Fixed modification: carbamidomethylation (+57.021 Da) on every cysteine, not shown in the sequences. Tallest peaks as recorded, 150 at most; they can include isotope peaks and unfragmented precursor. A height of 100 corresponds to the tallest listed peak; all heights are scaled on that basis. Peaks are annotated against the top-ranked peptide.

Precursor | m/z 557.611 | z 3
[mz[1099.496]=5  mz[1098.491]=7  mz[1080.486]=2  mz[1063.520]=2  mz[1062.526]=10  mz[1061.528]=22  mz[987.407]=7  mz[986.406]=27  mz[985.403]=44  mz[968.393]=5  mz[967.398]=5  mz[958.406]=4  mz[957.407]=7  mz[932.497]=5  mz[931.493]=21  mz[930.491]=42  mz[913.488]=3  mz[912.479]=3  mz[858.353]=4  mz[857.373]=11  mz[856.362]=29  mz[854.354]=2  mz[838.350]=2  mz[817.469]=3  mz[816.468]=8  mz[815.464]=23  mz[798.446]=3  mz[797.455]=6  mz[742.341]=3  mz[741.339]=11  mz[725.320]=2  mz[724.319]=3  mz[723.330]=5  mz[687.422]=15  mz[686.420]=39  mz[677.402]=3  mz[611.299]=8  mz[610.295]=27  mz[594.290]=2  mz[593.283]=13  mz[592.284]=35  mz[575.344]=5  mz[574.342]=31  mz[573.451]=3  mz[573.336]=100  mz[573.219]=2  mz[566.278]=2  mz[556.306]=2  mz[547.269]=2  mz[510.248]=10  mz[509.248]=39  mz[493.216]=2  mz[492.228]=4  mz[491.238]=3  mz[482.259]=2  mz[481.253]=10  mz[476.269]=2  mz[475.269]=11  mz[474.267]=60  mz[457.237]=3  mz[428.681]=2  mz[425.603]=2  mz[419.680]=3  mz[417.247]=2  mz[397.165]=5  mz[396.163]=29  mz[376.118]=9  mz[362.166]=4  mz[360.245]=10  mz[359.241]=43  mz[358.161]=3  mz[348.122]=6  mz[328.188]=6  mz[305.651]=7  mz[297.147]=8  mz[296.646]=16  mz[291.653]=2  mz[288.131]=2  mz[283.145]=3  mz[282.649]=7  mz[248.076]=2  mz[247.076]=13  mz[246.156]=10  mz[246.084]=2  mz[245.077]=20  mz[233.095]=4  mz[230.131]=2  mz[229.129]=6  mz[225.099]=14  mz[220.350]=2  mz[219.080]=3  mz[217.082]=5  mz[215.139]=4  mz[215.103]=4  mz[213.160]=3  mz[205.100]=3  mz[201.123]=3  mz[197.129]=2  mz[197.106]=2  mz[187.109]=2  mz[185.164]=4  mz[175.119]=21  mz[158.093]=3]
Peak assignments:
y1 +R 175.119
y2 +A 246.156
y3 +I 359.241
y4 +D 474.267
y5 +V 573.336
y6 +I 686.420
y7 +E 815.464
y8 +D 930.491
y9 +M 1061.528
b2 +HS 225.099
b4 +GN 396.163
b5 +L 509.248
b6 +T 610.295
b6++ 305.651
b7 +M 741.339
b8 +D 856.362
b8++ 428.681
b9 +E 985.403
b10 +I 1098.491
y1-NH3 158.093
y2-NH3 229.129
y4-NH3 457.237
y7-H2O 797.455
y8-H2O 912.479
b5-H2O 491.238
b6-H2O 592.284
b6-H2O++ 296.646
b7-H2O 723.330
b7-H2O++ 362.166
b8-H2O 838.350
b8-H2O++ 419.680
b9-H2O 967.398
b10-H2O 1080.486
a2 197.106
a5 481.253
a9 957.407
internal-IV-CO 185.164
internal-VD-CO 187.109
internal-LT-H2O 197.129
internal-TM-CO 205.100
internal-IV 213.160
internal-VD 215.103
internal-LT 215.139
internal-DE-CO 217.082
internal-MD-CO 219.080
internal-TM 233.095
internal-DE 245.077
internal-MD 247.076
internal-IVD 328.188
internal-TMD 348.122
internal-DEI 358.161
internal-MDE 376.118
y2-NH3 iso1 230.131
internal-MD iso1 248.076
b6-H2O++ iso1 297.147
y3 iso1 360.245
b4 iso1 397.165
y4 iso1 475.269
y4 iso2 476.269
a5 iso1 482.259
b5 iso1 510.248
y5 iso1 574.342
y5 iso2 575.344
b6-H2O iso1 593.283
b6-H2O iso2 594.290
b6 iso1 611.299
y6 iso1 687.422
b7 iso1 742.341
y7 iso1 816.468
y7 iso2 817.469
b8 iso1 857.373
y8-H2O iso1 913.488
y8 iso1 931.493
y8 iso2 932.497
a9 iso1 958.406
b9-H2O iso1 968.393
b9 iso1 986.406
b9 iso2 987.407
y9 iso1 1062.526
y9 iso2 1063.520
b10 iso1 1099.496
Top hit: HSGNLTMDEIVDIAR (very strong, 99%)
PTMs: none; Chemical formula: C69H115N21O25S; Monoisotopic mass: 1669.8094 Da; Bond coverage: 12 of 14; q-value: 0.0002; From protein: Large ribosomal subunit protein uL11 (RvY_02609-1, A0A1D1UP18); Residues: 100-114; Residues the ladder does not order: H1-S2, G3-N4

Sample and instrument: The study covers Ramazzottius varieornatus and Hypsibius exemplaris. Sample conditions: material: storage cells; treatment: starved 48 h. The peptides result from digestion with trypsin. How were the spectra acquired? On Orbitrap Exploris 480, using HCD.